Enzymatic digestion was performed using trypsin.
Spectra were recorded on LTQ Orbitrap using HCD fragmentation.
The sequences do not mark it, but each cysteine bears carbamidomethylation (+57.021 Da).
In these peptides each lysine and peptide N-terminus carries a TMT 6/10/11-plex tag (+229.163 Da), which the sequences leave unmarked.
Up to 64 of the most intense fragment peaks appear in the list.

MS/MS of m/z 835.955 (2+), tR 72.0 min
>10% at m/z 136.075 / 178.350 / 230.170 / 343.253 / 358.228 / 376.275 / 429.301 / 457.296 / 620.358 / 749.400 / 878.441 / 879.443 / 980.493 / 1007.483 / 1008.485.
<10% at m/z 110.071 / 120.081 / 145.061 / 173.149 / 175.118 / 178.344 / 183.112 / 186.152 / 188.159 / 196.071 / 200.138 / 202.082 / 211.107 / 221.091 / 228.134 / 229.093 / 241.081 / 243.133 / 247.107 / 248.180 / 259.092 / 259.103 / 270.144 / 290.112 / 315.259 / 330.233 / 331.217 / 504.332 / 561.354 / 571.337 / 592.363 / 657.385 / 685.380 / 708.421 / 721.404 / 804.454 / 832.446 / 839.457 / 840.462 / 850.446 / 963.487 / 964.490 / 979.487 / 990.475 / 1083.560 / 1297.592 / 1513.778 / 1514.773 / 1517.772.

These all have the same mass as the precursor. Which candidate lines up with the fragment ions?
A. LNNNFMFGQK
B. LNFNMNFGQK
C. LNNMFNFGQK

It is A, LNNNFMFGQK. The matched b and y ions number 11 for A, 7 for B and 8 for C.

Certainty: confident
Matched peaks: {"376.275": "y1", "504.332": "y2", "561.354": "y3", "708.421": "y4", "839.457": "y5", "343.253": "b1", "457.296": "b2", "571.337": "b3", "685.380": "b4", "832.446": "b5", "963.487": "b6", "315.259": "a1", "429.301": "a2", "657.385": "a4", "804.454": "a5", "120.081": "imm(F)", "230.170": "whole tag", "964.490": "b6+i"}